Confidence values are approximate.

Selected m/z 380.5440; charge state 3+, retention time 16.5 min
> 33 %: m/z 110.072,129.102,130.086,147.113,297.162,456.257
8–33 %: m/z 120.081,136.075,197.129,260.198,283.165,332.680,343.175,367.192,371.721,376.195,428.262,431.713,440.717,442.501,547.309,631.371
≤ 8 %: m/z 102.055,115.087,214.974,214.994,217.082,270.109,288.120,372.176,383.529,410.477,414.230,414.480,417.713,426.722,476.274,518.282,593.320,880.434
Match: REGIHASEIK (0.99)
Precursor error: +0.6 ppm | Share of listed intensity explained: 83% | Cleavages seen: 7 of 9 | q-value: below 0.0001 | From protein: Serine/threonine-protein kinase MRCK alpha (Cdc42bpa, Q3UU96) | Species: Mus musculus | Observed mass: 1138.610 Da | Order taken from the database: R1-G3
Fragment matches:
- y1, 147.11
- y2, 260.20
- y4, 476.27
- y5, 547.31
- b3, 343.18
- b4, 456.26
- b5, 593.32
- b5(2+), 297.16
- b6(2+), 332.68
- b7(2+), 376.20
- b8, 880.43
- b8(2+), 440.72
- y1-18, 129.10
- y1-17, 130.09
- b7-18(2+), 367.19
- b8-18(2+), 431.71
- a4, 428.26
- int(SE), 217.08
- int(ASE-18), 270.11
- int(ASE), 288.12
- immonium E, 102.06
- immonium H, 110.07

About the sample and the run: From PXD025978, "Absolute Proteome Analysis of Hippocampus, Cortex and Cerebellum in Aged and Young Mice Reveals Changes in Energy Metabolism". The sample was obtained from Mus musculus. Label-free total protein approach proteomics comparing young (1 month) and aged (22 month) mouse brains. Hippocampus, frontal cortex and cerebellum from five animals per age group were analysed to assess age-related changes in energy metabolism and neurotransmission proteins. Sample details: strain: C57BL/10J; extract: SDS lysate, MED FASP LysC and trypsin digest. Digestion: trypsin. The peptide ions were fragmented by HCD; the mass spectrometer was Q Exactive HF.